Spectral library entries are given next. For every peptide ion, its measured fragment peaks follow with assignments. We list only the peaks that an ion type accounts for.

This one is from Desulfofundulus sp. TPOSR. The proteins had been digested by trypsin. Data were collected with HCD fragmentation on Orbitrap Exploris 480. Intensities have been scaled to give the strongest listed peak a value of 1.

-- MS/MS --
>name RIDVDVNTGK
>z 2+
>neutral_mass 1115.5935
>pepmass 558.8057
m/z,INTENSITY,assignment
112.088,0.09,imm R-17
129.103,0.74,y1-18
130.087,0.20,y1-17
147.114,0.38,y1
186.124,0.18,y2-18
204.135,0.55,y2
305.184,0.35,y3
385.221,0.25,b3
419.228,0.15,y4
448.237,0.14,b8-18^2
484.289,0.10,b4
518.294,0.28,y5
599.317,1.00,b5
698.385,0.58,b6
732.388,0.10,y7
812.428,0.73,b7
885.483,0.23,a8
913.478,0.28,b8
942.493,0.10,y9-18
970.501,0.34,b9
Confidence: confident

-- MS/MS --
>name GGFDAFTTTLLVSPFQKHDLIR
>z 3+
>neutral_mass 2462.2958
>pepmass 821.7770
m/z,INTENSITY,assignment
110.072,0.26,imm H
120.081,1.00,imm F
175.120,0.15,y1
187.110,0.09,internal VS
215.141,0.11,internal TL
263.105,0.10,internal FD
320.128,0.08,internal GFD
377.147,0.18,b4
401.293,0.08,y3
420.188,0.16,a5
448.184,0.18,b5
516.313,0.08,y4
577.326,0.13,y9^2
611.844,0.13,y10-18^2
620.843,0.23,y10^2
653.372,0.09,y5
726.916,0.19,y12^2
884.508,0.25,y15^2
935.041,0.44,y16^2
1008.582,0.37,y17^2
1044.096,0.18,y18^2
1101.606,0.16,y19^2
1102.099,0.29,y19^2 isotope
1153.651,0.32,y9
1240.686,0.44,y10
1339.756,0.24,y11
1452.841,0.15,y12
Confidence: confident

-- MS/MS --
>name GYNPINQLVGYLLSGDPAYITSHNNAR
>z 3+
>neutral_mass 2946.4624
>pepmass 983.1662
m/z,INTENSITY,assignment
136.076,0.22,imm Y
193.098,0.31,a2
221.093,0.25,b2
243.110,0.13,internal NQ
325.188,0.25,internal NPI
332.162,0.07,internal PAY
334.178,0.20,internal GYL
335.136,0.22,b3
356.194,0.15,internal INQ
373.174,0.07,internal LSGD
432.190,0.16,b4
453.247,0.17,internal PINQ
455.264,0.07,internal NQLV
474.247,0.13,y4
528.250,0.09,b5-17
538.269,0.06,y9^2
566.334,0.21,internal PINQL
611.303,0.16,y5
622.315,0.67,y11^2
642.294,0.13,b6-17
665.398,0.19,internal PINQLV
679.827,0.07,y12^2
698.337,0.23,y6
699.329,0.09,y13-18^2
708.334,0.14,y13^2
751.858,0.17,y14^2
770.350,0.17,b7-17
787.383,0.07,b7
799.385,0.59,y7
808.397,0.24,y15^2
864.944,0.16,y16^2
865.442,0.19,y16^2 isotope
871.794,0.09,y24^3
872.122,0.21,y24^3 isotope
883.436,0.10,b8-17
900.467,0.09,b8
912.470,0.35,y8
946.481,0.10,y17^2
974.986,0.46,y18^2
1024.522,0.35,y19^2
1075.538,0.20,y9
1081.057,0.19,y20^2
1136.576,0.07,y21-17^2
1145.082,0.09,y21^2
1146.573,0.07,y10
1202.111,0.21,y22^2
1202.614,0.34,y22^2 isotope
1243.623,1.00,y11
1307.185,0.16,y24^2
1307.685,0.30,y24^2 isotope
1358.669,0.11,y12
1415.677,0.22,y13
1502.701,0.35,y14
1615.791,0.15,y15
Confidence: confident